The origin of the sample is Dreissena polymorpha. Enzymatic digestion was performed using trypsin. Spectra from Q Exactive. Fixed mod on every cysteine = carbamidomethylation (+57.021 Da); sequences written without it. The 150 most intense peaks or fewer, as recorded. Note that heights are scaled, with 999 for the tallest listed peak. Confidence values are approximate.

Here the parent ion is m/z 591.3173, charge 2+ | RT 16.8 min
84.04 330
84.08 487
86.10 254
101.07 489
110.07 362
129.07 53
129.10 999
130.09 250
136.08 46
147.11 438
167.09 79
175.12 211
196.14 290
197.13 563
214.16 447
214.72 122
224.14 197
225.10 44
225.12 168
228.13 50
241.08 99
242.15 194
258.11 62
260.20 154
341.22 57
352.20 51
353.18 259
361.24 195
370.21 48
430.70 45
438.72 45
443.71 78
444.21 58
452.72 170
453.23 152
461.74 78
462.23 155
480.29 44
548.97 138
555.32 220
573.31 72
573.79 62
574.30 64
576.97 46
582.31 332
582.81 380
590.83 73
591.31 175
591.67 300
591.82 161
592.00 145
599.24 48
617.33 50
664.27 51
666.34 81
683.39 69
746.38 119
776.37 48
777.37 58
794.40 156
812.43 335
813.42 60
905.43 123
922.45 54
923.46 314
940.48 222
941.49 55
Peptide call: QLQEQGHTLK
Reliability: confident, 99%
Competing matches: nothing close
Precursor mass error: +0.0 ppm; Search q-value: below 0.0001; Protein match: Glucosidase 2 subunit beta (DPMN_056755, A0A9D4CV50); Residues: 105-114; Precursor neutral mass: 1180.620 Da; Order not fixed by the main ion series: Q1-L2, G6-H7
Peak assignments: 84.04 [imm(E-H2O)], 84.08 [imm(K-NH3)], 86.10 [imm(L/I)], 101.07 [a1], 110.07 [imm(H)], 129.10 [y1-H2O], 130.09 [y1-NH3], 147.11 [y1], 214.16 [a2], 224.14 [b2-H2O], 225.12 [b2-NH3], 242.15 [b2], 258.11 [internal QE], 260.20 [y2], 352.20 [b3-H2O], 353.18 [b3-NH3], 361.24 [y3], 370.21 [b3], 452.72 [b8-H2O²⁺], 453.23 [b8-H2O²⁺ iso1], 461.74 [y8-H2O²⁺], 462.23 [y8-NH3²⁺], 480.29 [y4-H2O], 555.32 [y5], 582.31 [precursor-H2O²⁺], 582.81 [precursor-NH3²⁺], 683.39 [y6], 812.43 [y7], 813.42 [y7 iso1], 923.46 [y8-NH3], 940.48 [y8]